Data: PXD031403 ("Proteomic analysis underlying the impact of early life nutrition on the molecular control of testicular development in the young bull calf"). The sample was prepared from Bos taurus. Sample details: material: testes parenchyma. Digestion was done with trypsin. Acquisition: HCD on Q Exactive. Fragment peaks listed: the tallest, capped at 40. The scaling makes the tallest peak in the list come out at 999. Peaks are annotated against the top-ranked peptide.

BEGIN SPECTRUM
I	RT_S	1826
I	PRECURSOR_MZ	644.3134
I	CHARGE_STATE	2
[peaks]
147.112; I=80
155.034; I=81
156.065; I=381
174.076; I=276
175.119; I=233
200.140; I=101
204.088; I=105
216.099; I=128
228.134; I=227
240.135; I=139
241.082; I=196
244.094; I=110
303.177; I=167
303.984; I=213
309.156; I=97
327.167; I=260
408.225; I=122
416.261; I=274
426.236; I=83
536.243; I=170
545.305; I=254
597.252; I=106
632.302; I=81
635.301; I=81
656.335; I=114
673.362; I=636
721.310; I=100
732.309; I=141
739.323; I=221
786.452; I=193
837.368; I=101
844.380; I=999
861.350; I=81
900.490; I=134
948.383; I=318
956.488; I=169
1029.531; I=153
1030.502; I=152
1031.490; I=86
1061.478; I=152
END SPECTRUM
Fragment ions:
175.119  y1
303.177  y2
416.261  y3
545.305  y4
673.362  y5
786.452  y6
900.490  y7
1029.531  y8
656.335  y5-NH3
241.082  b2-H2O
597.252  b5-H2O
635.301  parent-H2O²⁺
Candidate: EEENIQEIQR (0.99)
Elemental formula: C52H86N16O22; Monoisotopic mass: 1286.6103 Da; Bonds covered: 8 of 9; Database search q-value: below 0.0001; Protein: Double PHD fingers 3 (DPF3, A0ABI0P5R0); Position in protein: 213-222; Protein's organism: Bos taurus; Observed mass: 1286.612 Da; Residues the ladder does not order: none